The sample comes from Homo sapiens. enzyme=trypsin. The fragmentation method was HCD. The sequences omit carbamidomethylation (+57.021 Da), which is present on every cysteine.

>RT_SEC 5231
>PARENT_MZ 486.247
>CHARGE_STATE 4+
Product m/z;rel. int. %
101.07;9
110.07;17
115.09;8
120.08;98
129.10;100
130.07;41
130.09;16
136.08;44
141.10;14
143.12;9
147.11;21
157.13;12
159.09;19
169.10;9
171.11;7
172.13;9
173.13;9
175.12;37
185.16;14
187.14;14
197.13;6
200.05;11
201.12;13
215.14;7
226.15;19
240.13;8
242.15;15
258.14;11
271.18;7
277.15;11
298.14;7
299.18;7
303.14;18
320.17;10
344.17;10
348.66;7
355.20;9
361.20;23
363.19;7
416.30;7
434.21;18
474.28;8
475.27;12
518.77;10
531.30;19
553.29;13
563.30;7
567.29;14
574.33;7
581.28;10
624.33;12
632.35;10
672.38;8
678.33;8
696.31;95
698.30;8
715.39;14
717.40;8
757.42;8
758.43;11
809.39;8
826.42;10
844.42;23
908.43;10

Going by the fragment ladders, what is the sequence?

A neutral mass of 1940.959 Da follows from the precursor at m/z 486.247 with charge 4+.

Take water plus a proton (19.018) as the start and read the y series from the C-terminus:
y1 175.12: +156.10 = R
y2 361.20: +186.08 = W
y3 474.28: +113.08 = L/I
y4 531.30: +57.02 = G
y5 632.35: +101.05 = T
y7 908.43: +276.08 = tentatively E + M(+15.99), order unknown
Remaining mass between the last y ion and MH+: 1033.54 = a gap that this step does not resolve

b series | from N-terminus | start H+ (1.007):
b2 320.17: +319.16 = tentatively R + Y, order unknown
b3 434.21: +114.04 = N
b4 581.28: +147.07 = F
b5 696.31: +115.03 = D
b6 809.39: +113.08 = L/I

Given the precursor mass, the b ion at 809.39 and the y ion at 908.43 break bonds that are 225.15 apart: tentatively K + P, order unknown

These singly charged ions give only part of the sequence: [319.16]NFDL[225.15][276.08]TGLWR. I and L are not distinguished.

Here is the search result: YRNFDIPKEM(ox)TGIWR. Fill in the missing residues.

319.16 = YR (calculated 319.164)
225.15 = PK (calculated 225.148)
276.08 = EM(ox) (calculated 276.078)
Its calculated mass is 1940.957 Da, and the precursor gives 1940.959.

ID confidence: secure
Ion assignments: 120.08 F immonium, 136.08 Y immonium, 143.12 internal GI-CO, 159.09 W immonium, 171.11 internal GI, 175.12 y(1), 226.15 internal PK, 240.13 internal KE-H2O, 258.14 internal KE, 303.14 b(2)-NH3, 320.17 b(2), 344.17 y(2)-NH3, 348.66 b(5)^2+, 355.20 internal PKE, 361.20 y(2), 434.21 b(3), 474.28 y(3), 518.77 y(8)^2+, 531.30 y(4), 553.29 a(4), 567.29 y(9)^2+, 581.28 b(4), 632.35 y(5), 696.31 b(5), 715.39 y(6)-CH4SO, 809.39 b(6), 908.43 y(7)